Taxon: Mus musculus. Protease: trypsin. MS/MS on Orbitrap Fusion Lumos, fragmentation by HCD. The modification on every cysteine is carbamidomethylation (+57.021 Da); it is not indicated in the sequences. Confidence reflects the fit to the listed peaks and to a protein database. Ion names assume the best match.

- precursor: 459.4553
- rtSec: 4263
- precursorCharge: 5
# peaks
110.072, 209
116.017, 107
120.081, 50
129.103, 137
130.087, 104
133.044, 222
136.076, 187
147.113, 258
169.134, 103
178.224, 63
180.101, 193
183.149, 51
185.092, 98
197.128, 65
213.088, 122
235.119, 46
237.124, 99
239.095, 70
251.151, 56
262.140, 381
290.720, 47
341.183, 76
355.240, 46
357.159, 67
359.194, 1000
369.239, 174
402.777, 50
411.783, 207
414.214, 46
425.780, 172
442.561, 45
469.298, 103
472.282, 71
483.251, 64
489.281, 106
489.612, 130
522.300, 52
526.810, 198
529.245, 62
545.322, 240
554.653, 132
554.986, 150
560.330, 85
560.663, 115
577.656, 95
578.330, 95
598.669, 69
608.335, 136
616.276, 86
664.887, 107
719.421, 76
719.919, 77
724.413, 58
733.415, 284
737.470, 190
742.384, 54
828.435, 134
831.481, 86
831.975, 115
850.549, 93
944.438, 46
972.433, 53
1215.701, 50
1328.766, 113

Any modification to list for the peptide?
No, there is none to report.

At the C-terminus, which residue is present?
Lysine (K).

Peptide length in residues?
Number of residues: 19.

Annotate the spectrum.
147.113 [y1]; 262.140 [y2]; 359.194 [y3]; 180.101 [y3^2+]; 472.282 [y4]; 828.435 [y7]; 483.251 [y8^2+]; 737.470 [b6]; 369.239 [b6^2+]; 850.549 [b7]; 425.780 [b7^2+]; 469.298 [b8^2+]; 526.810 [b9^2+]; 608.335 [b10^2+]; 1328.766 [b11]; 664.887 [b11^2+]; 733.415 [b12^2+]; 489.281 [b12^3+]; 831.481 [b14^2+]; 554.653 [b14^3+]; 129.103 [y1-18]; 130.087 [y1-17]; 341.183 [y3-18]; 724.413 [b12-18^2+]; 169.134 [internal-PV-28]; 185.092 [internal-PD-28]; 197.128 [internal-PV]; 213.088 [internal-PD]; 235.119 [internal-HP]; 251.151 [internal-IH]; 357.159 [internal-PVC]; 414.214 [internal-YIH]; 529.245 [internal-DYIH]; 110.072 [Imm-H]; 133.044 [Imm-C(cam)]; 136.076 [Imm-Y]; 489.612 [b12^3+ isotope]; 554.986 [b14^3+ isotope]; 831.975 [b14^2+ isotope]

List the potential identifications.
#1 LKRPIELSDYIHPVCLPDK (confidence 99%)